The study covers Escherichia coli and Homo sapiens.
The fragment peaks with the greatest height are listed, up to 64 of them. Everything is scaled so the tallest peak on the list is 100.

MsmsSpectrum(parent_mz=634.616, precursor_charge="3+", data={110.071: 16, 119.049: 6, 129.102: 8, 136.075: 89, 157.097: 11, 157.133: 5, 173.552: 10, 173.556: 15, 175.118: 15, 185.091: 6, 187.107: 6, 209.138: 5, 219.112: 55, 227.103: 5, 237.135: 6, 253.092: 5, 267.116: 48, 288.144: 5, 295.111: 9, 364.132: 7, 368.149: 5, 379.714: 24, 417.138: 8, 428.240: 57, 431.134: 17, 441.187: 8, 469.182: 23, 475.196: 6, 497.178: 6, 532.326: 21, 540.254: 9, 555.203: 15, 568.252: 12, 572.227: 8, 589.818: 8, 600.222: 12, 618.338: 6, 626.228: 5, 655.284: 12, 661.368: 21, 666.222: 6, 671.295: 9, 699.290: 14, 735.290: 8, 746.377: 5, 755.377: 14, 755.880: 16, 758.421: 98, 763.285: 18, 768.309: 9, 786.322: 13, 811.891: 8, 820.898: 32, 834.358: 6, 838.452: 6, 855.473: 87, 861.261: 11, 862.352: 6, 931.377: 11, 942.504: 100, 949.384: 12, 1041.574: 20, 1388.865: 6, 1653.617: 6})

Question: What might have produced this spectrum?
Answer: YMS[Phospho]FDHVSPPEMLLR [very high, 99%]

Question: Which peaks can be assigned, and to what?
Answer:
942.504 y8
758.421 y6
136.075 imm. Y
855.473 y7
428.240 y7(2+)
267.116 a2
820.898 y14-H3PO4(2+)
379.714 y6(2+)
532.326 y4
661.368 y5
1041.574 y9
763.285 b6-H3PO4
431.134 b6(2+)
755.880 y13-H3PO4(2+)+i
110.071 imm. H
175.118 y1
755.377 y13-H3PO4(2+)
949.384 b8-H3PO4
157.097 internal SP-CO
861.261 b6
295.111 b2
589.818 y10(2+)
364.132 b3-H3PO4
862.352 b7-H3PO4
237.135 internal HV
187.107 internal VS
475.196 b8-H3PO4(2+)
838.452 y7-NH3
185.091 internal SP
209.138 internal HV-CO
626.228 b5-H3PO4
253.092 internal DH
227.103 internal PE